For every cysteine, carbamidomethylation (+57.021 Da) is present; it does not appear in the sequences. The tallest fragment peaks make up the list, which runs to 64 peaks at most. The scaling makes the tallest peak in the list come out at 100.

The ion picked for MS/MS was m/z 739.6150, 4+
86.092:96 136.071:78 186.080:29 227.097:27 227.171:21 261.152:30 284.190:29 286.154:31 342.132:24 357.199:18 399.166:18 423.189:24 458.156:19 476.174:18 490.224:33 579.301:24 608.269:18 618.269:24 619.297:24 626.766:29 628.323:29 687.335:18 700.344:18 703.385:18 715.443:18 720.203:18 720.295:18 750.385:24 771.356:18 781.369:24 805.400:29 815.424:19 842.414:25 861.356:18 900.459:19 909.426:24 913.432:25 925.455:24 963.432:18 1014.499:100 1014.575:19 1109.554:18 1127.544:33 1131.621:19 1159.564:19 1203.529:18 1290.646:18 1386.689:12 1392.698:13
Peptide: LLGLPEDYLYGQTTTYLTYNDFINK - 90%
Mass error: -9.5 ppm; Backbone bonds with an ion: 8 of 24; Protein: DNA topoisomerase 2-alpha (TOP2A, P11388); Residues: 677-701; Organism: Homo sapiens; Observed mass: 2954.431 Da; Residues whose order the peaks leave open: G3-D7, Y8-L9, Y10-T15, Y16-L17, N20-I23, N24-K25
Peak identities: 261.152 -> y2, 750.385 -> y6, 913.432 -> y7, 1014.499 -> y8, 1290.646 -> y10, 1109.554 -> y18²⁺, 227.171 -> b2, 1014.575 -> b9, 619.297 -> y5-NH3, 687.335 -> y11-H2O²⁺, 342.132 -> internal PED

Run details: The sample comes from Homo sapiens. Conditions of this sample: strain: 201B7 induced pluripotent stem cell line (passage 32); material: cell lysate tryptic digest. For digestion, trypsin was used. The instrument used was TripleTOF 5600.